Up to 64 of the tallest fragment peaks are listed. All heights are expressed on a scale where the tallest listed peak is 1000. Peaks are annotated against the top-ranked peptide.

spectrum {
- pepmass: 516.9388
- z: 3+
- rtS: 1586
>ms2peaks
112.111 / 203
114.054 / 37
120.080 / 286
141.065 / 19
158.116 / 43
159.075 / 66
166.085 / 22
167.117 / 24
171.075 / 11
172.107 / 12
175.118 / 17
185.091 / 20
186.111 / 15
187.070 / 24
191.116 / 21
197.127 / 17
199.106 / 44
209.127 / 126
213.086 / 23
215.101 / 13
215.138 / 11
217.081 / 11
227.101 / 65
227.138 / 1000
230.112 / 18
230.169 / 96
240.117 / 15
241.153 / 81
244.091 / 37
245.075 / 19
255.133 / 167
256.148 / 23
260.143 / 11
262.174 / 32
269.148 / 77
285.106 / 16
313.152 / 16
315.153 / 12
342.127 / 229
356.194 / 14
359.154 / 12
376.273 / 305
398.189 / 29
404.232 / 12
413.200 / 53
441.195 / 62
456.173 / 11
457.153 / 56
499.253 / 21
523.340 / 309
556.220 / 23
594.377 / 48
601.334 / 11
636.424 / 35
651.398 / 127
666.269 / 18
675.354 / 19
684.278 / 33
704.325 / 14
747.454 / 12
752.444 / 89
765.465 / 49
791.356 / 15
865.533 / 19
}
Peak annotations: 120.08 (imm(F)) | 230.11 (int. TGA) | 230.17 (tag ion) | 244.09 (b3) | 262.17 (y2++) | 342.13 (int. DPE) | 376.27 (y1) | 441.20 (int. PEDV) | 457.15 (int. DPED) | 523.34 (y2) | 594.38 (y3) | 651.40 (y4) | 666.27 (b7-H2O) | 684.28 (b7) | 752.44 (y5) | 865.53 (y6)
Best candidate: GADPEDVITGAFK[+229.1629] (99%)
Mods: a TMT 6/10/11-plex tag on K13
Precursor mass error: -5.7 ppm
Share of listed intensity explained: 40%
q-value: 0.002

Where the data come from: Cleaved with trypsin. Fragmentation mode: HCD.